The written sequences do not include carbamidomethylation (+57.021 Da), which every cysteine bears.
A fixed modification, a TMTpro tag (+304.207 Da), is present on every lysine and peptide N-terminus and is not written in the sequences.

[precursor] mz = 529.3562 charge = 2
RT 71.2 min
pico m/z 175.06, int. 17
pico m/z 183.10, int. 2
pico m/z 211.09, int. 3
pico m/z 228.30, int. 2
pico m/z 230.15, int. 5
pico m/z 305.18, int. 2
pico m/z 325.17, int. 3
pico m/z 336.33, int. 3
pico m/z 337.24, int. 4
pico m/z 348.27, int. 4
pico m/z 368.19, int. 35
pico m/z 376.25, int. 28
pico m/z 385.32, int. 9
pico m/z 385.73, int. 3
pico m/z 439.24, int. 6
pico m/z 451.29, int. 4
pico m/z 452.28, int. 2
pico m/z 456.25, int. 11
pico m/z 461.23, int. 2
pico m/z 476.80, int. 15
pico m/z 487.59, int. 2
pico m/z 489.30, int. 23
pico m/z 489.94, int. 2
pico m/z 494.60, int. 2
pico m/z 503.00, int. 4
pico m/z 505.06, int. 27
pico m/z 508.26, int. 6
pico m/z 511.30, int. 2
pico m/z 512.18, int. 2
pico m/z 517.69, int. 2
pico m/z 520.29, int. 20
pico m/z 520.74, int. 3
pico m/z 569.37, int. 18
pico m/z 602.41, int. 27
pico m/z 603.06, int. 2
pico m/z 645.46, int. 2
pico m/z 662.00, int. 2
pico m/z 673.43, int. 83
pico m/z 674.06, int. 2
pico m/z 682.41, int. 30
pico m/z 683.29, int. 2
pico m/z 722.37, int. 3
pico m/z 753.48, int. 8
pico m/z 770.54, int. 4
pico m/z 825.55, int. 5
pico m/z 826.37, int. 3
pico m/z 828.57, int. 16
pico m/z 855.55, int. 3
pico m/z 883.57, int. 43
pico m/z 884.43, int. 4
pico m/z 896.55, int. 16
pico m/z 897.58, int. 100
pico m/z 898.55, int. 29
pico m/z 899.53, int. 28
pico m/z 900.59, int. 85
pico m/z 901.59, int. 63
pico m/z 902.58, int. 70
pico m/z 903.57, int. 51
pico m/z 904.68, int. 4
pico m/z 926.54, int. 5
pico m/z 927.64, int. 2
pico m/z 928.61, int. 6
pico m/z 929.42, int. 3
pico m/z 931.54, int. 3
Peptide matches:
#1 AILAPLR | likely
#2 ALLAPIR | unlikely
The sequence fits with Ile and with Leu.
Peak assignments (best match): 175.06 = y1, 348.27 = a1, 368.19 = y3-NH3, 376.25 = b1, 385.32 = y3, 439.24 = y4-NH3, 456.25 = y4, 461.23 = a2, 489.30 = b2, 520.29 = precursor-H2O^2, 569.37 = y5, 602.41 = b3, 673.43 = b4, 682.41 = y6, 683.29 = y6 isotope, 770.54 = b5, 855.55 = a6, 883.57 = b6, 884.43 = b6 isotope

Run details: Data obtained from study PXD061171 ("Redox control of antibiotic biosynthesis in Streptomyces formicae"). The sample was obtained from Streptomyces formicae. Conditions of this sample: material: whole-cell biomass; medium: SFM agar; time: 5 days growth. The peptides come from proteins digested with trypsin. The mass spectrometer used was Orbitrap Eclipse, with CID as the fragmentation method. Fragment tolerance: 0.5 m/z.